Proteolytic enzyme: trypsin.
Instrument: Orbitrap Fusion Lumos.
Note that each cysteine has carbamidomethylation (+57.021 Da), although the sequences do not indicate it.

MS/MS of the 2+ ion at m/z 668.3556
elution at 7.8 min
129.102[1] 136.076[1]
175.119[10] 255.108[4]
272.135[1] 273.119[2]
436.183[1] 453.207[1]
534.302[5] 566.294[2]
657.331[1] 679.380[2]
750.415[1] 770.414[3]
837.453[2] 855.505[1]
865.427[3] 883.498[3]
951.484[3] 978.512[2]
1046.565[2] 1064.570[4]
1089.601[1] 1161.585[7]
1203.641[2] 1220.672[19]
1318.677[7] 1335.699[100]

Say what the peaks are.
175.119 y1
453.207 y3
566.294 y4
679.380 y5
750.415 y6
837.453 y7
951.484 y8
1064.570 y9
1220.672 y10
272.135 b2
657.331 b6
770.414 b7
883.498 b8
1046.565 b9
1161.585 b10
273.119 y2-NH3
436.183 y3-NH3
1203.641 y10-NH3
255.108 b2-NH3
855.505 a8
1335.699 p
136.076 immonium Y

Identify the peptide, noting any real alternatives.
DRLNSAIIYDR
Estimated confidence: 0.99

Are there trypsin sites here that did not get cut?
Total missed: 1 (after R2).

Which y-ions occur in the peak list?
y1, y3, y4, y5, y6, y7, y8, y9 and y10.

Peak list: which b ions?
b2, b6, b7, b8, b9 and b10.